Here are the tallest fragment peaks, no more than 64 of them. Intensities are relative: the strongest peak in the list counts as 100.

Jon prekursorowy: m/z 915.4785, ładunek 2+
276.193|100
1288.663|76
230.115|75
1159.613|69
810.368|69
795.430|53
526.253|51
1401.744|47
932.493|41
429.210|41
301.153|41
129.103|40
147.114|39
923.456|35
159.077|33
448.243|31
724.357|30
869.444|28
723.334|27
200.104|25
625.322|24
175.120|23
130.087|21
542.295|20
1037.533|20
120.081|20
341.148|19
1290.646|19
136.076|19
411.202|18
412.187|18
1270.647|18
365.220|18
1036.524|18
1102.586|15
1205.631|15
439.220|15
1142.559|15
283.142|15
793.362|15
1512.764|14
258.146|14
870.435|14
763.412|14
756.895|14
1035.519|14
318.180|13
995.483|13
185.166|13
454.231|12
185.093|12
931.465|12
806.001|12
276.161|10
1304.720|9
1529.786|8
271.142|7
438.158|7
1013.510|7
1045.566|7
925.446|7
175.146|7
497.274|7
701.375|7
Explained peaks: [(147.114, "y1 +K"), (439.220, "y3 +YE"), (526.253, "y4 +S"), (625.322, "y5 +V"), (795.430, "y7 +GL"), (932.493, "y8 +H"), (1045.566, "y9 +I"), (1102.586, "y10 +G"), (1159.613, "y11 +G"), (1288.663, "y12 +E"), (1401.744, "y13 +I"), (701.375, "y13^2+"), (1529.786, "y14 +Q"), (159.077, "b2 +TG"), (230.115, "b3 +A"), (301.153, "b4 +A"), (429.210, "b5 +Q"), (542.295, "b6 +I"), (1035.519, "b11"), (1205.631, "b13 +GL"), (1304.720, "b14 +V"), (129.103, "y1-H2O"), (130.087, "y1-NH3"), (258.146, "y2-H2O"), (1270.647, "y12-H2O"), (1512.764, "y14-NH3"), (756.895, "y14-NH3^2+"), (283.142, "b4-H2O"), (411.202, "b5-H2O"), (412.187, "b5-NH3"), (200.104, "AQ internal"), (271.142, "AAQ internal"), (136.076, "imm Y")]
Putative peptide: TGAAQIEGGIHGLVSYEK
Reliability: secure, 99%
Modifications: none
Formula: C80H128N22O27
Calculated monoisotopic mass: 1828.9319 Da
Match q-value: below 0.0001
Observed mass: 1828.942 Da

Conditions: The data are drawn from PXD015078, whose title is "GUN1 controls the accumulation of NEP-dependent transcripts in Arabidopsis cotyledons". Organism of origin: Arabidopsis thaliana. Sample conditions: strain: Col-0; genotype: wild type; material: seedlings (cotyledons); treatment: none (no lincomycin); time: 6 days after sowing; extract: soluble protein fraction. Digest: trypsin. Tandem mass spectra were obtained on Q Exactive.